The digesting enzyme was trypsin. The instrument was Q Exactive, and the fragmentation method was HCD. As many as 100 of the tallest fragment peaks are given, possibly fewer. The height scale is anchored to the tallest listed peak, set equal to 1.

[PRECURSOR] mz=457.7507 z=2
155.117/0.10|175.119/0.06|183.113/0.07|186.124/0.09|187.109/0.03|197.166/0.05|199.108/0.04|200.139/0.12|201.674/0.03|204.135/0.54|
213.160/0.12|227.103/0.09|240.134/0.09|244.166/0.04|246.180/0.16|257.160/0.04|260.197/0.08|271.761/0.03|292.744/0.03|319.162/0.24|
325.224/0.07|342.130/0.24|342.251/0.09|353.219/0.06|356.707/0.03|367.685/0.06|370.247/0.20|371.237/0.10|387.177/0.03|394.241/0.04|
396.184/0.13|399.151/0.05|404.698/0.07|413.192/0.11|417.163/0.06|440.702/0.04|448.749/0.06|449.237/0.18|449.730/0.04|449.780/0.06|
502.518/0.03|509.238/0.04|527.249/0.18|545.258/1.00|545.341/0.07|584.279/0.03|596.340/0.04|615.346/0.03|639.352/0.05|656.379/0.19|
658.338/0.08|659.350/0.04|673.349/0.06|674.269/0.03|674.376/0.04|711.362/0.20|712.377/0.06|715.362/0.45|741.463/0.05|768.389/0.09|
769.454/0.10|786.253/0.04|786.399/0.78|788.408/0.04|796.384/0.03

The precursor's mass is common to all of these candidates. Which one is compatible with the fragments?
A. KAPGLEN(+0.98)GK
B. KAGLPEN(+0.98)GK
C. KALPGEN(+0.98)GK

Select B (KAGLPEN(+0.98)GK). b and y ions that find a matching peak: 8 for A, 12 for B and 8 for C.

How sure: almost certain, 99%
Peak labels:
183.113  b(2)-NH3+
186.124  y(2)-H2O+
187.109  y(2)-NH3+
199.108  int. PE-CO
200.139  b(2)+
204.135  y(2)+
227.103  int. PE
240.134  b(3)-NH3+
257.160  b(3)+
319.162  y(3)+
342.130  int. PEN(+0.98)
342.251  a(4)+
353.219  b(4)-NH3+
370.247  b(4)+
399.151  int. PEN(+0.98)G
448.749  precursor-H2O++
449.237  precursor-NH3++
527.249  y(5)-H2O+
545.258  y(5)+
596.340  b(6)+
658.338  y(6)+
711.362  b(7)+
715.362  y(7)+
768.389  b(8)+
786.399  y(8)+